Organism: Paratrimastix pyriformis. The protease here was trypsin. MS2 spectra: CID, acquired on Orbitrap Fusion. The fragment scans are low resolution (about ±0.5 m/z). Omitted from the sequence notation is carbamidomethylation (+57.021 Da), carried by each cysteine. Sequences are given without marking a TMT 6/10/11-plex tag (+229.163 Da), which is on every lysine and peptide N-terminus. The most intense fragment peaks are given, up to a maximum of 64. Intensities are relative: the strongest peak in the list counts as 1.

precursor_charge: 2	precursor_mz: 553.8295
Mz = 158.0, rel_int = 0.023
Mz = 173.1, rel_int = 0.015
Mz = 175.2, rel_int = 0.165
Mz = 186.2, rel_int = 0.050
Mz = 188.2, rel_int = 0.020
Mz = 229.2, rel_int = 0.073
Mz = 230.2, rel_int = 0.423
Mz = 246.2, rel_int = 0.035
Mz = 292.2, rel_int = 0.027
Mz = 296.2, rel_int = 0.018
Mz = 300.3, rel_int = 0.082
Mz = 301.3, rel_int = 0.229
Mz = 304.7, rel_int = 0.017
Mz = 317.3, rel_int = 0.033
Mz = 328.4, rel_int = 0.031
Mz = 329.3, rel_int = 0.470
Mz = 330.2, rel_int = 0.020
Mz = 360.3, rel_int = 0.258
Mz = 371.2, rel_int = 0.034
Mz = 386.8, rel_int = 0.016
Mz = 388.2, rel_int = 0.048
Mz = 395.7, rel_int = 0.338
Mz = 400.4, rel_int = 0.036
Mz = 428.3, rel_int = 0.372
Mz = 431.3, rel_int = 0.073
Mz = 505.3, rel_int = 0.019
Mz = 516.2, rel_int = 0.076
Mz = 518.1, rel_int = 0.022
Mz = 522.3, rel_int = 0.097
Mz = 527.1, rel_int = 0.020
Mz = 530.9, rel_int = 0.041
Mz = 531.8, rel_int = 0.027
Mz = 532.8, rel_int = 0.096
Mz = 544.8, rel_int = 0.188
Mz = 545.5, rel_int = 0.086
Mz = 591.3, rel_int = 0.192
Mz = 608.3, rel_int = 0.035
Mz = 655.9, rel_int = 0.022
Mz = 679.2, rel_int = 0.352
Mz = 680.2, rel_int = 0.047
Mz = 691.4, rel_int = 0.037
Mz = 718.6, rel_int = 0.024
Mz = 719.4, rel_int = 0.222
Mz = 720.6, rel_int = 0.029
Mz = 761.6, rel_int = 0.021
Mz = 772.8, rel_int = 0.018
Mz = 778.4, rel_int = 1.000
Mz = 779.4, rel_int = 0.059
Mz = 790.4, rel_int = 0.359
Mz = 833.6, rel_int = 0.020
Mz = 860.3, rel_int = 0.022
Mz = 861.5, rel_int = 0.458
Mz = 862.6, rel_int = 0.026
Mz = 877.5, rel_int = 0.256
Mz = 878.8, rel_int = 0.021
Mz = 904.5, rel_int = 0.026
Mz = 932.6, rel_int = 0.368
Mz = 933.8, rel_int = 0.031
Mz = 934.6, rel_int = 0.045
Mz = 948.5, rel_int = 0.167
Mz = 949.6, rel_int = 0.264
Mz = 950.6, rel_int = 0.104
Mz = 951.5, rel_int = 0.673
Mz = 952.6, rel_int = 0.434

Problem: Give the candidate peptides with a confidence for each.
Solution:
  VVYQAAAR, 0.99

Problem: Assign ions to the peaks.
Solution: 158.0 y(1)-NH3, 175.2 y(1), 229.2 y(2)-NH3, 246.2 y(2), 301.3 a(1), 329.3 b(1), 371.2 y(4)-NH3, 388.2 y(4), 400.4 a(2), 428.3 b(2), 516.2 y(5), 544.8 prec-H2O 2+, 591.3 b(3), 679.2 y(6), 680.2 y(6) iso1, 691.4 a(4), 719.4 b(4), 778.4 y(7), 779.4 y(7) iso1, 790.4 b(5), 861.5 b(6), 862.6 b(6) iso1, 904.5 a(7), 932.6 b(7), 933.8 b(7) iso1

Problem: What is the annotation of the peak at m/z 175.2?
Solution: The signal at m/z 175.2 is annotated y(1): the last residue (R), charge 1+.

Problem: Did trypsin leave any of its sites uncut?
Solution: No.